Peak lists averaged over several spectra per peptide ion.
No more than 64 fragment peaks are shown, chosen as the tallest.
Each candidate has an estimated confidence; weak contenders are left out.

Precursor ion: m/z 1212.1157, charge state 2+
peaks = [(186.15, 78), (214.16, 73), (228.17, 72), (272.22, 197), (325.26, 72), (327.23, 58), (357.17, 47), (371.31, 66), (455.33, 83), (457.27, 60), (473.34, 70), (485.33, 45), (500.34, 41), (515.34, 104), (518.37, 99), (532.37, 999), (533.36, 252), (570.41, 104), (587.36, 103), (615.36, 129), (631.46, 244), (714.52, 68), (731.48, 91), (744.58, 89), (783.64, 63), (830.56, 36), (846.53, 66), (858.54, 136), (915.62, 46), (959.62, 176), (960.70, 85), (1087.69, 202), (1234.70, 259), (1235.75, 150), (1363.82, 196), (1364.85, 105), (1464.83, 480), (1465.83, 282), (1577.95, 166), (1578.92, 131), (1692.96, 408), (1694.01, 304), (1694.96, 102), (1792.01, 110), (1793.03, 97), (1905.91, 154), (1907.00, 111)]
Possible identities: {"FEGAINVDITEFQTNLVPYPR": "secure"}
Modifications: none
Molecular formula: C111H167N27O34
Backbone bonds with an ion: 13 of 20
Peaks accounted for:
272.22 y2
500.34 b5-H2O
515.34 y4-NH3
518.37 b5
532.37 y4
533.36 y4 isotope
615.36 b6-NH3
631.46 y5
714.52 b7-NH3
731.48 b7
744.58 y6
846.53 b8
858.54 y7
959.62 y8 or b9
1087.69 y9
1234.70 y10
1235.75 y10 isotope
1363.82 y11
1364.85 y11 isotope
1464.83 y12
1465.83 y12 isotope
1577.95 y13
1578.92 y13 isotope
1692.96 y14
1694.01 y14 isotope
1792.01 y15
1905.91 y16
1907.00 y16 isotope

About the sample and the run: The sample was obtained from Zea mays. Acquired with HCD fragmentation. MS2 resolution: low (0.5 m/z tolerance).